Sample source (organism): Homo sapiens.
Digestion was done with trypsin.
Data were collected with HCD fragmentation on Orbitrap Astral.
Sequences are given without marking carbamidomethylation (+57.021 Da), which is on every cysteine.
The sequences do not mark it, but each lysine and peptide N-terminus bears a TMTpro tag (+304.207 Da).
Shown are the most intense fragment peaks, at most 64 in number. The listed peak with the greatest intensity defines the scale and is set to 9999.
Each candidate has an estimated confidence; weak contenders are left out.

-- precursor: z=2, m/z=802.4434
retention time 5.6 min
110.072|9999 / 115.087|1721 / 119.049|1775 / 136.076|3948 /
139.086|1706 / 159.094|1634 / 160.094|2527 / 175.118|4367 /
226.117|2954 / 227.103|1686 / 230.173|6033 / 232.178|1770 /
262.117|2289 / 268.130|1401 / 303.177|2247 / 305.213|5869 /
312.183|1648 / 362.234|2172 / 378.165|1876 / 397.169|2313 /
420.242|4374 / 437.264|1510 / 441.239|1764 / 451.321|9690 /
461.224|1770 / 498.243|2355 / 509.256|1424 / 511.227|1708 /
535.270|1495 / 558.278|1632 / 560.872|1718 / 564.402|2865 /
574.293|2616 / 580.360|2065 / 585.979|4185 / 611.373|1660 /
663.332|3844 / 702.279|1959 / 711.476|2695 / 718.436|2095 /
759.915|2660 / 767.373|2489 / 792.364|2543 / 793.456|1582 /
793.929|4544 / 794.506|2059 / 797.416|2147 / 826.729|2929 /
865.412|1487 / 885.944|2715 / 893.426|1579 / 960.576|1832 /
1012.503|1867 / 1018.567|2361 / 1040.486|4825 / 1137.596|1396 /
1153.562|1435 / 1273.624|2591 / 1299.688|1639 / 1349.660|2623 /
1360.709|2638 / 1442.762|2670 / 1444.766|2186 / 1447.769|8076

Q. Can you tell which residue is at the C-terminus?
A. K, that is, lysine.

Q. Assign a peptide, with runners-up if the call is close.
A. DNEETFLK
Estimated probability: 0.99

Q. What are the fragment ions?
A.
m/z 451.321: y(1)
m/z 564.402: y(2)
m/z 711.476: y(3)
m/z 420.242: b(1)
m/z 663.332: b(3)
m/z 792.364: b(4)
m/z 893.426: b(5)
m/z 1040.486: b(6)
m/z 1153.562: b(7)
m/z 794.506: y(4)-18
m/z 793.929: p-17^2
m/z 378.165: int. ETF
m/z 305.213: tag ion